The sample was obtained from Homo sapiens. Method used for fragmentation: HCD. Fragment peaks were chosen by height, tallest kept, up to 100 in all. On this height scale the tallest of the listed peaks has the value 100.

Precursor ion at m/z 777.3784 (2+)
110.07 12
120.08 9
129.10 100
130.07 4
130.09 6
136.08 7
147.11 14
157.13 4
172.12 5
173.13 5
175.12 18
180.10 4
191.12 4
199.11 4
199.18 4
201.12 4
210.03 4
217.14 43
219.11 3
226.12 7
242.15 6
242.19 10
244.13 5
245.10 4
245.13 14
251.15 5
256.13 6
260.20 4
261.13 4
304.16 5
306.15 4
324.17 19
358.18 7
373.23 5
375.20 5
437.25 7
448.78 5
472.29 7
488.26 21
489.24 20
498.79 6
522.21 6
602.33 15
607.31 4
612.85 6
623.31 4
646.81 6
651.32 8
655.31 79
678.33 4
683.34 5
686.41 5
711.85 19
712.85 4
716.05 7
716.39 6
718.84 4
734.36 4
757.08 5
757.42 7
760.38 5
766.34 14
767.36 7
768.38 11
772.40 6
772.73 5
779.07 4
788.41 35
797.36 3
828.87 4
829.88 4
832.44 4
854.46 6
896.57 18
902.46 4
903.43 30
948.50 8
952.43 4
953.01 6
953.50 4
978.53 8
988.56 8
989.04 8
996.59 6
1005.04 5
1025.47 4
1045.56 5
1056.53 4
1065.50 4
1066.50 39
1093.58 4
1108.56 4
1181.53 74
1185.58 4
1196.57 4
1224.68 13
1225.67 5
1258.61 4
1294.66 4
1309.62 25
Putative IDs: {"MLKDYDWINAER": "99%"}
Formula: C69H104N18O21S; Monoisotopic mass: 1552.7344 Da; Mass error: +5.0 ppm; Source protein: Structural maintenance of chromosomes protein 2 (SMC2, O95347); Protein positions: 934-945; Species: Homo sapiens; Order not shown by the fragments: none
Peak annotations: immonium Y 136.08; y1 175.12; a2 217.14; int. LK 242.19; int. KD 244.13; b2 245.13; y2 304.16; b3 373.23; y3 375.20; b4 488.26; y4 489.24; y5 602.33; y10-NH3++ 646.81; b5 651.32; y10++ 655.31; y11++ 711.85; b6 766.34; p-H2O++ 768.38; y6 788.41; y7 903.43; b7 952.43; b8 1065.50; y8 1066.50; y9 1181.53; y10 1309.62